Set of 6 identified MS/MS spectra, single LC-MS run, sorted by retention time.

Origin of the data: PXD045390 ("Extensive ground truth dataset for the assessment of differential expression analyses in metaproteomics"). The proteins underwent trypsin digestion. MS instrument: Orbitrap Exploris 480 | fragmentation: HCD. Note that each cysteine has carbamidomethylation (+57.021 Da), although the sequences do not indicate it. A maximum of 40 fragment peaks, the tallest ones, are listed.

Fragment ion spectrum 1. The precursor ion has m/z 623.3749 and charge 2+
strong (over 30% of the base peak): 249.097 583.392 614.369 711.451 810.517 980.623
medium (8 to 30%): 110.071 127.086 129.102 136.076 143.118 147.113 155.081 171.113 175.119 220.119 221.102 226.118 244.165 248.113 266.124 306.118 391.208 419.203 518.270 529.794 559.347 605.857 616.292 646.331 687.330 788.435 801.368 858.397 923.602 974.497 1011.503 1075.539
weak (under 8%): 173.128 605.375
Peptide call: QHGIVQPIVVR (firm)
Mods: none
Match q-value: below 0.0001
Stretches of unproven order: P7-V10
Assignments: Imm-H = 110.07, int(GI-28) = 143.12, int(GI) = 171.11, y1 = 175.12, b2-18 = 248.11, b2-17 = 249.10, b2 = 266.12, b3-17 = 306.12, b4-17 = 419.20, b5-17 = 518.27, y10^2 = 559.35, y5 = 583.39, precursor-18^2 = 614.37, b6-17 = 646.33, y6 = 711.45, y7 = 810.52, y8 = 923.60, y9 = 980.62
Probably co-isolated: GPAPDKYEPLNAPADADK (3+, m/z 623.64): y1 = 147.11, b2 = 155.08, b3 = 226.12, y6 = 616.29, y7 = 687.33, y8 = 801.37, b8 = 858.40, y10 = 1011.50

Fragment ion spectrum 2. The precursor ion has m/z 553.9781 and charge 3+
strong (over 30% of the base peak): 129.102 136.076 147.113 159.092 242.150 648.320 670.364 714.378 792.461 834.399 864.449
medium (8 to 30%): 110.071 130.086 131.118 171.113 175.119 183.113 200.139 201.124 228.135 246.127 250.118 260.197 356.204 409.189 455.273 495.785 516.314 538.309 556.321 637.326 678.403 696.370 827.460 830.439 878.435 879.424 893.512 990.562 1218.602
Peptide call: RQAVTNPTNTLFAVK (firm)
Mods: none
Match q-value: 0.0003
Stretches of unproven order: R1-A3, N9-V14
Assignments: y1-18 = 129.10, y1-17 = 130.09, y1 = 147.11, b3 = 356.20, b4 = 455.27, y9^2 = 495.79, b5-18 = 538.31, b5 = 556.32, b6 = 670.36, y7 = 792.46, y8 = 893.51, y9 = 990.56
Probably co-isolated: LNSKPSSIWGDTDLK (3+, m/z 554.29): b2 = 228.14, y2 = 260.20, y6 = 648.32, b7 = 714.38, b8 = 827.46, y7 = 834.40, y11 = 1218.60

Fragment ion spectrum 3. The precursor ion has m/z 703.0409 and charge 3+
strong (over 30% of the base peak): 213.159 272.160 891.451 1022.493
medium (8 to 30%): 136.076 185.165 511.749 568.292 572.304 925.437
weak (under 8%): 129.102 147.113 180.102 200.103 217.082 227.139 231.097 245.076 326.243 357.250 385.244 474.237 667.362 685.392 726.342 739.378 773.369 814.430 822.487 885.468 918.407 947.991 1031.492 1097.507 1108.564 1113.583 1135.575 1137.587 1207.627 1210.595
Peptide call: VLIPEENAKDLAEIPDNVK (good)
Mods: none
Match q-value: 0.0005
Stretches of unproven order: V1-L2, P4-K9, D10-L11, P15-V18
Assignments: y1-18 = 129.10, y1 = 147.11, a2 = 185.17, b2 = 213.16, b3 = 326.24, y5 = 572.30, y6 = 685.39, y7 = 814.43, y8 = 885.47, y16^2 = 891.45, y17^2 = 947.99, y10 = 1113.58
Probably co-isolated: TGILPGEGAFYGPK (2+, m/z 703.87): b3 = 272.16, b4 = 385.24, y7 = 739.38, y9 = 925.44, y10 = 1022.49, y11 = 1135.58

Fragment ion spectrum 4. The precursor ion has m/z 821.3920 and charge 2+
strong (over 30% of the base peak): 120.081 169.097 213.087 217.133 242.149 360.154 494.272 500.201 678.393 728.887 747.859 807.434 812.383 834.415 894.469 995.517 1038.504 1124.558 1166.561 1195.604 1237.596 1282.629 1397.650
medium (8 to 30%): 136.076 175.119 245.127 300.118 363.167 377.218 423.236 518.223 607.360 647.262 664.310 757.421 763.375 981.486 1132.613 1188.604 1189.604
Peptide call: FPDSAETSEALATFR (firm)
Mods: none
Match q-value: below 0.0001
Stretches of unproven order: T13-F14
Assignments: Imm-F = 120.08, y1 = 175.12, int(PD) = 213.09, a2 = 217.13, b2 = 245.13, int(PDS) = 300.12, b3 = 360.15, y3 = 423.24, y4 = 494.27, int(PDSAE) = 500.20, b5 = 518.22, y5 = 607.36, b6 = 647.26, y6 = 678.39, y14^2 = 747.86, y7 = 807.43, precursor-18^2 = 812.38, y8 = 894.47, y9 = 995.52, y10 = 1124.56, y11 = 1195.60, y12 = 1282.63, y13 = 1397.65

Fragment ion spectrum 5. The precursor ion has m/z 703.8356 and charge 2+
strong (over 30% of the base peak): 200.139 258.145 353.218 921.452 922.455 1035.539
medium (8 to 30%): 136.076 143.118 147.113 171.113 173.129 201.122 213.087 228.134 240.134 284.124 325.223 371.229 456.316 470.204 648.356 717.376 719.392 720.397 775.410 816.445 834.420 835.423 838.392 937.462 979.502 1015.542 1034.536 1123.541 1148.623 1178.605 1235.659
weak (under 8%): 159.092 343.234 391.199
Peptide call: DPAWVADGFVSDK (good)
Mods: none
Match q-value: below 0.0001
Stretches of unproven order: D1-P2, A6-D12
Assignments: y1 = 147.11, Imm-W = 159.09, b2 = 213.09, b3 = 284.12, b4 = 470.20, y8 = 838.39, y9 = 937.46, y10 = 1123.54
Probably co-isolated: GLSLLSDATTDLAK (2+, m/z 702.88): b2 = 171.11, b3 = 258.15, b4 = 371.23, y6 = 648.36, y7 = 719.39, y8 = 834.42, y9 = 921.45, y10 = 1034.54

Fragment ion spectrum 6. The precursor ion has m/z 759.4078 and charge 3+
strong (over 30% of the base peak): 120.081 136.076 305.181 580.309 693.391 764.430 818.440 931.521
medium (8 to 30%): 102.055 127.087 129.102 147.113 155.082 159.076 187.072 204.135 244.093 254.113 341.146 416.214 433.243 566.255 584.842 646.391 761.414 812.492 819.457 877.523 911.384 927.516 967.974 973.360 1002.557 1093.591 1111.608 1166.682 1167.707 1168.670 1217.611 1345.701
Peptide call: KTAEVLGIDPSYAIGDSGILTR (good)
Mods: none
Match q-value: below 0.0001
Stretches of unproven order: K1-I8, P10-S11, S17-R22
Assignments: Imm-E = 102.06, Imm-Y = 136.08, y6 = 646.39, y7 = 761.41, b8 = 812.49, y8 = 818.44, b9 = 927.52, y9 = 931.52, y10 = 1002.56, b11-18 = 1093.59, b11 = 1111.61, b13 = 1345.70